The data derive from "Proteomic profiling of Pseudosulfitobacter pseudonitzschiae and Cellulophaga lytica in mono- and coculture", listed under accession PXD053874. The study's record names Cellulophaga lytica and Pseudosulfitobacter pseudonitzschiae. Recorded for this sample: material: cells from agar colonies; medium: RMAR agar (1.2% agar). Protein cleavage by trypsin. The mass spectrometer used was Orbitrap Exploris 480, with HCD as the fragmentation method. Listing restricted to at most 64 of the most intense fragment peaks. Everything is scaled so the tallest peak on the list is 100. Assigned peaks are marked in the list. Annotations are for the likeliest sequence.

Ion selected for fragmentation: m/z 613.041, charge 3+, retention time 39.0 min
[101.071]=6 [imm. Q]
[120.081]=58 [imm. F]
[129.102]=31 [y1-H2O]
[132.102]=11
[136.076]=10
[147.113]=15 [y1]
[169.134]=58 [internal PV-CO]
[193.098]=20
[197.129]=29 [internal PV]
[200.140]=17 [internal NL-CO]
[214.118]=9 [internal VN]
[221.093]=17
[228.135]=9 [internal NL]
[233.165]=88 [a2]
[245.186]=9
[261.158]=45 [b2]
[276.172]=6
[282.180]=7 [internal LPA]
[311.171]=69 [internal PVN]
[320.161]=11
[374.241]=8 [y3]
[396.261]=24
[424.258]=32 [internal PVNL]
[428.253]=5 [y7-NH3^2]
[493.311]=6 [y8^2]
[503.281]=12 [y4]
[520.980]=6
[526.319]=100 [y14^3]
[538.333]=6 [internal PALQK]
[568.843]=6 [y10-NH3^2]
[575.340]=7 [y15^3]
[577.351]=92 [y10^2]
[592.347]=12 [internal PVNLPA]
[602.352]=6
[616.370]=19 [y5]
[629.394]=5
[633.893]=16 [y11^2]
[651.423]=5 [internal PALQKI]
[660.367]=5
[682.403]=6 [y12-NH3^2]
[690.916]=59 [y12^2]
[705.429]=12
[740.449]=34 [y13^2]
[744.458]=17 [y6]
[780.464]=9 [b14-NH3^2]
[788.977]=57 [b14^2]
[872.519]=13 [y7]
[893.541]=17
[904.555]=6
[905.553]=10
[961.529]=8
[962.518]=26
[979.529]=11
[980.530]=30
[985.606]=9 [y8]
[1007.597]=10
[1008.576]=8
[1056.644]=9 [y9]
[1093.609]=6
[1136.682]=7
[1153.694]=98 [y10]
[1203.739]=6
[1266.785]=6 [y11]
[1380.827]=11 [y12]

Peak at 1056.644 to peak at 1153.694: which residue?
With a residue mass of 97.053, proline (P) matches the gap of 97.050.

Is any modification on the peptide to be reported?
No modifications to list.

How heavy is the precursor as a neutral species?
That works out to 1836.101 Da: (m/z − 1.00728) × 3.

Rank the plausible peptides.
IFPVNLPALQKIEINK - very high